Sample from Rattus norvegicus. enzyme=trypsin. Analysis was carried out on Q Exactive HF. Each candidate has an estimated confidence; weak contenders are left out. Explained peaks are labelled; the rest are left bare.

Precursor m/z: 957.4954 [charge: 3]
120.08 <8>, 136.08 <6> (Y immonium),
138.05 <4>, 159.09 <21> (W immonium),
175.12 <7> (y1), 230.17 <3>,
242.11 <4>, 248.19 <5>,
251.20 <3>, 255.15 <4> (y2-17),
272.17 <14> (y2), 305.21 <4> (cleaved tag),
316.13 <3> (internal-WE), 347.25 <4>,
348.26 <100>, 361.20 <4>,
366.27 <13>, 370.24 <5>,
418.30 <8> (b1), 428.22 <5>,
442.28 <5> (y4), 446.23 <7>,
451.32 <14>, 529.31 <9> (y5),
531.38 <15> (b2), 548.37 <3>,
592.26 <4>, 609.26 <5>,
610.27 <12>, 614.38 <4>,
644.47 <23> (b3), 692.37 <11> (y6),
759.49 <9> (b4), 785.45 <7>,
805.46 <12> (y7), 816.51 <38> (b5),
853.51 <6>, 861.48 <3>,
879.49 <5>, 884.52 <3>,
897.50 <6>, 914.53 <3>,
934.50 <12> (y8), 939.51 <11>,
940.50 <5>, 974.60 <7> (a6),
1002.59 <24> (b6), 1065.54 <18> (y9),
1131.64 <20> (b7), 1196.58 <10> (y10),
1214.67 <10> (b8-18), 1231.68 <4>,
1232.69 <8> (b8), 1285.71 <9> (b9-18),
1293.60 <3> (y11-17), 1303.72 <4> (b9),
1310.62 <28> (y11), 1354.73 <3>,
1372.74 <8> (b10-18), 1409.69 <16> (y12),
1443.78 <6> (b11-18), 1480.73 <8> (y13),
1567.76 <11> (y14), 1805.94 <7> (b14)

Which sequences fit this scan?
[TMTpro]-LLLN[Deamidated]GWETASAVNMMELYSGLPR
Probability: 99%

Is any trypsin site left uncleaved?
Zero missed sites.